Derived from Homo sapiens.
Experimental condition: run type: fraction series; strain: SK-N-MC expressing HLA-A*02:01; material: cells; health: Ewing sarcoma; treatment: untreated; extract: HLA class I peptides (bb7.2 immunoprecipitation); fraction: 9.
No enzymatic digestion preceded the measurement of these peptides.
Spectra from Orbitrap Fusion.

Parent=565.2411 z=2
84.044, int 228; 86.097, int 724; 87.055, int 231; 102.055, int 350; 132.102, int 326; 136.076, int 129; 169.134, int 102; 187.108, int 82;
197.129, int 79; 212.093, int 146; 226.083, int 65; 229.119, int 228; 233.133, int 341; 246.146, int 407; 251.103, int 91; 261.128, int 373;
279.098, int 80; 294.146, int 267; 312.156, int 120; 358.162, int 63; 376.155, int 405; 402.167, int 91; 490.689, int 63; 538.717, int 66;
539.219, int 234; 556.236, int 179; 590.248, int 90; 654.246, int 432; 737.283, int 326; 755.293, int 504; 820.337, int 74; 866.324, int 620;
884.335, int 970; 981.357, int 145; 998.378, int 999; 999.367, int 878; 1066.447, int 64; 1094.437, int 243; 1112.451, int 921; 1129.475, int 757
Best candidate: M[Oxidation]LDYDTENL
P(correct): 99%
Also possible: none in contention
Formula: C47H72N10O20S
Theoretical neutral mass: 1128.4645 Da
Intensity explained: 76%
Cleavages seen: 7 of 8
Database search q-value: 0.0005
Source protein: CLIP-associating protein 1 (CLASP1, Q7Z460)
Taxon: Homo sapiens
Neutral mass: 1128.468 Da
Fragment matches: 998.378: b8, 884.335: b7, 1129.475: p, 86.097: immonium L/I, 866.324: b7-H2O, 755.293: b6, 654.246: b5, 246.146: y2, 376.155: b3, 261.128: b2, 102.055: immonium E, 233.133: a2, 132.102: y1, 737.283: b6-H2O, 539.219: b4, 87.055: immonium N, 84.044: immonium E-H2O, 229.119: y2-NH3, 556.236: p-H2O++, 981.357: b8-NH3, 136.076: immonium Y, 312.156: b3-CH4SO, 251.103: internal DY-CO, 590.248: b5-CH4SO, 279.098: internal DY, 197.129: b2-CH4SO, 820.337: b7-CH4SO, 358.162: y3-NH3